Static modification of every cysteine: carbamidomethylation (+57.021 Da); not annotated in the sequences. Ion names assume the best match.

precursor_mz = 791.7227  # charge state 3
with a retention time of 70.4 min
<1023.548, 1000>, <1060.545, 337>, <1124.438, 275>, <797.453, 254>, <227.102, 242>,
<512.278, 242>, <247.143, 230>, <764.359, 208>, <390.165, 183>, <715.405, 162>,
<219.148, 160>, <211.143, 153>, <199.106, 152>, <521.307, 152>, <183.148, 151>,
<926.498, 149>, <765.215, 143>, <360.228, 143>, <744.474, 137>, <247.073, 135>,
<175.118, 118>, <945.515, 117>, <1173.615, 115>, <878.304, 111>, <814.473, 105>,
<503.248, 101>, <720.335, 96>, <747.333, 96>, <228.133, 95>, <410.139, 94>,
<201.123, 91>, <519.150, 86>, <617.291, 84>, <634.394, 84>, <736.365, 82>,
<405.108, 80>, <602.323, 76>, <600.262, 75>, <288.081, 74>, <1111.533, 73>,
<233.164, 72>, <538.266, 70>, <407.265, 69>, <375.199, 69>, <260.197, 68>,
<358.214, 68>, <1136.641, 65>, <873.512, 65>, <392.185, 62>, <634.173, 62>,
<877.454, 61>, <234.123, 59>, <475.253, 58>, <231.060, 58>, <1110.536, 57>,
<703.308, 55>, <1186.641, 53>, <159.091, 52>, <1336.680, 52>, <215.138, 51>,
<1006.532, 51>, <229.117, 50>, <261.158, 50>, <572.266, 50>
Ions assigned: 219.148: a(2); 247.143: b(2); 260.197: y(2); 261.158: y(4)++; 360.228: b(3); 390.165: internal-PEY; 405.108: internal-CED; 407.265: y(3); 503.248: internal-IPEY; 512.278: y(8)++; 519.150: internal-DNCE; 521.307: y(4); 538.266: internal-YLNF; 617.291: internal-PEYLN; 634.394: y(5); 703.308: b(6)-NH3; 720.335: b(6); 764.359: internal-PEYLNF; 797.453: y(6); 926.498: y(7); 1006.532: y(8)-NH3; 1023.548: y(8); 1124.438: b(9); 1136.641: y(9)
Match: VFIMDNCEDIIPEYLNFIK, 99%
Elemental formula: C109H165N23O32S2; Precursor mass error: +1.3 ppm; Share of listed intensity explained: 50%; Cleavages seen: 12 of 18; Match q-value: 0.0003

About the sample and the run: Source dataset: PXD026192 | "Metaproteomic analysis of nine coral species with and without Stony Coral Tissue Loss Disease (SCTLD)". Experimental condition: organism: Dichocoenia stokesii; material: coral nubbin (tissue with skeleton). The proteins had been digested by trypsin. The instrument was Orbitrap Fusion Lumos.